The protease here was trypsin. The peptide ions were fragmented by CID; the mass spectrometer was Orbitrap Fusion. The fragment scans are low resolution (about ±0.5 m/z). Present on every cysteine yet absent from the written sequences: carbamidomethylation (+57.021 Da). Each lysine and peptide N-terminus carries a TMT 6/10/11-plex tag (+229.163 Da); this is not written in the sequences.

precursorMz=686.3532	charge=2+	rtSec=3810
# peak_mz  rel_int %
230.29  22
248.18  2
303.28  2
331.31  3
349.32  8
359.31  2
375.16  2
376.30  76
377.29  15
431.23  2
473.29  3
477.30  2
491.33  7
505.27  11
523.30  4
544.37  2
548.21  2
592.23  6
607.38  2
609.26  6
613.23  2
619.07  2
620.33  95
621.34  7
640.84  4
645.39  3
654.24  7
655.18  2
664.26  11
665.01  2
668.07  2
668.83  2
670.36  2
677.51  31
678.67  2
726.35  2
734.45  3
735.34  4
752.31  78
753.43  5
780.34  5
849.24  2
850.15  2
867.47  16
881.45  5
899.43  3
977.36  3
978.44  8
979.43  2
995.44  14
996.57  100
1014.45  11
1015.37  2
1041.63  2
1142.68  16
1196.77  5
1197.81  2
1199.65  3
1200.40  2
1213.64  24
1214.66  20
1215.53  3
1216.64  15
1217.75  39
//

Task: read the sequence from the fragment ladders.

The precursor at m/z 686.3532 with charge 2+ has a neutral mass of 1370.692 Da.

y series (read from the C-terminus; start 19.018, water plus a proton):
y1 376.30: +357.28 = K(+229.16)
y2 491.33: +115.03 = D
y4 752.31: +260.98 = tentatively C(+57.02) + T, or F + N, or M(+15.99) + N, order unknown
y5 867.47: +115.16 = D
y6 995.44: +127.97 = Q
Last y -> MH+ (whole peptide): 376.26 = F with the terminal +229.16

The b series is read from the N-terminus and starts from a proton (1.007):
b1 377.29: +376.28 = F with the terminal +229.16
b2 505.27: +127.98 = Q
b3 620.33: +115.06 = D
b4 780.34: +160.01 = C(+57.02)
b5 881.45: +101.11 = T
b6 996.57: +115.12 = D
What remains between the final b ion and the whole peptide (MH+, less water)? 357.12 = K(+229.16)

The matching peptide is FQDCTDK; 1370.691 Da is its calculated mass.

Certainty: 0.99
Interpreted peaks: {"a1": 349.32, "y1": 376.30, "b1": 377.29, "y2-18": 473.29, "a2": 477.30, "y2": 491.33, "b2": 505.27, "b3": 620.33, "b3 13C": 621.34, "p-18(2+)": 677.51, "y4-18": 734.45, "y4-17": 735.34, "y4": 752.31, "y4 13C": 753.43, "b4": 780.34, "y5": 867.47, "b5": 881.45, "y6": 995.44, "b6": 996.57}